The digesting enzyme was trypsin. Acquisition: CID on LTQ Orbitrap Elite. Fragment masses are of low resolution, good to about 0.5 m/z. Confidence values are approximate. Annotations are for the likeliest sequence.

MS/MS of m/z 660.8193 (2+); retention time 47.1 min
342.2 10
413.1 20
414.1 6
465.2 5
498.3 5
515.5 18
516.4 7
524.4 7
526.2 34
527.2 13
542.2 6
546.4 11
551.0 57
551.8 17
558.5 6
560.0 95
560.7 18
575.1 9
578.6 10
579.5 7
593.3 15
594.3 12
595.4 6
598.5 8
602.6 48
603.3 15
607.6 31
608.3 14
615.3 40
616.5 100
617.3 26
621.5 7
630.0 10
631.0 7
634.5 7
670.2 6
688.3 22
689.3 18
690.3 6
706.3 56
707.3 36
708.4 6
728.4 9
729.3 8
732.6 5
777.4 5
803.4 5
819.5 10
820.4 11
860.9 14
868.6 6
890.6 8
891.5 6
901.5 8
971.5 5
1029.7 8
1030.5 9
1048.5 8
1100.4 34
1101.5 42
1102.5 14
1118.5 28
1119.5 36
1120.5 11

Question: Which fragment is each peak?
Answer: y6 (615.3) | y7 +L (728.4) | y9 +DK (971.5) | b4 (465.2) | b5 +K (593.3) | b6 +L (706.3) | b7 +P (803.4) | b10 +DEA (1118.5) | b10++ (560.0) | b11++ +L (616.5) | b5-H2O (575.1) | b6-H2O (688.3) | b8-NH3 (901.5) | b9-NH3 (1030.5) | b10-H2O (1100.4)

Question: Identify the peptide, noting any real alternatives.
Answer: EGYDKLPDEALA
Estimated probability: 0.99
Not ruled out: nothing close